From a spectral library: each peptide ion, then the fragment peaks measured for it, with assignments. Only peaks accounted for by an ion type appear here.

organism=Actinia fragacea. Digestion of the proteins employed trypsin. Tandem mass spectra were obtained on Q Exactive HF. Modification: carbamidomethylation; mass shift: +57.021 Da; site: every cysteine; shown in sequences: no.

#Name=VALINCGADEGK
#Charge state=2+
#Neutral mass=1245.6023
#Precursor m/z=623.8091
# m/z,интенсивность,отнесение
129.102,124,y1-H2O
130.086,42,y1-NH3
133.043,41,imm. C(cam)
143.117,292,a2
147.112,107,y1
157.133,59,internal-AL-CO
171.112,697,b2
185.128,94,internal-AL
199.180,245,internal-LI-CO
204.134,136,y2
227.174,113,internal-LI
228.133,53,internal-IN
284.195,519,b3
289.095,47,internal-CGA
315.165,98,y3-H2O
333.176,89,y3
448.203,130,y4
519.239,52,y5
576.260,290,y6
736.289,265,y7
833.302,146,y8-NH3
850.332,999,y8
963.415,518,y9
1076.501,240,y10
1147.531,110,y11
Confidence: confident, 99%

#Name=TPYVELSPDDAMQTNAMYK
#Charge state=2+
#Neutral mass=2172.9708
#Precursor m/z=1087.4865
# m/z,интенсивность,отнесение
129.102,60,y1-H2O
136.075,625,imm. Y
147.112,98,y1
171.112,198,a2
199.106,213,b2
229.117,99,internal-VE
233.127,110,internal-PY-CO
235.143,105,internal-YV-CO
261.122,231,internal-PY
263.137,86,internal-YV
310.174,179,y2
344.158,92,b3-H2O
360.190,301,internal-PYV
362.169,861,b3
392.179,158,internal-YVE
433.241,213,a4
441.214,121,y3
443.227,152,b4-H2O
461.236,388,b4
489.233,270,internal-PYVE
512.250,96,y4
562.284,101,a5
572.266,163,b5-H2O
590.279,514,b5
602.313,74,internal-PYVEL
626.291,173,y5
675.367,155,a6
685.348,82,b6-H2O
703.360,237,b6
727.338,204,y6
772.379,123,b7-H2O
790.389,147,b7
855.396,153,y7
986.439,90,y8
1057.476,116,y9
1172.509,78,y10
1319.567,75,b12
1367.561,97,y12-NH3
1384.578,999,y12
1471.610,786,y13
1584.687,317,y14
1696.712,97,y15-NH3
1713.734,336,y15
1812.811,68,y16
1813.804,127,y16 iso1
Confidence: fairly confident, 90%

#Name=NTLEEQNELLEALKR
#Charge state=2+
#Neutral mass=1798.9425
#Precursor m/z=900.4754
# m/z,интенсивность,отнесение
101.071,138,imm. Q
175.118,633,y1
188.102,337,a2
198.086,318,b2-H2O
215.138,102,internal-TL
216.097,955,b2
243.133,194,internal-LE
301.186,159,a3
303.213,209,y2
311.169,345,b3-H2O
312.154,110,b3-NH3
329.180,493,b3
372.174,138,internal-LEE
387.148,75,internal-EEQ
416.296,199,y3
440.211,92,b4-H2O
441.196,95,b4-NH3
458.222,310,b4
487.332,506,y4
587.265,95,b5
598.835,90,y10-NH3²⁺
616.374,600,y5
671.866,109,y11²⁺
729.457,575,y6
736.384,189,y12²⁺
792.929,532,y13²⁺
842.541,532,y7
843.457,84,y14²⁺
891.470,223,precursor-H2O²⁺
891.965,314,precursor-NH3²⁺
958.405,81,b8
971.583,366,y8
1068.598,87,y9-NH3
1085.626,931,y9
1195.670,87,y10-H2O
1196.656,210,y10-NH3
1213.685,670,y10
1325.706,154,y11-NH3
1342.730,999,y11
1454.743,164,y12-NH3
1471.768,906,y12
1584.841,268,y13
Confidence: confident, 99%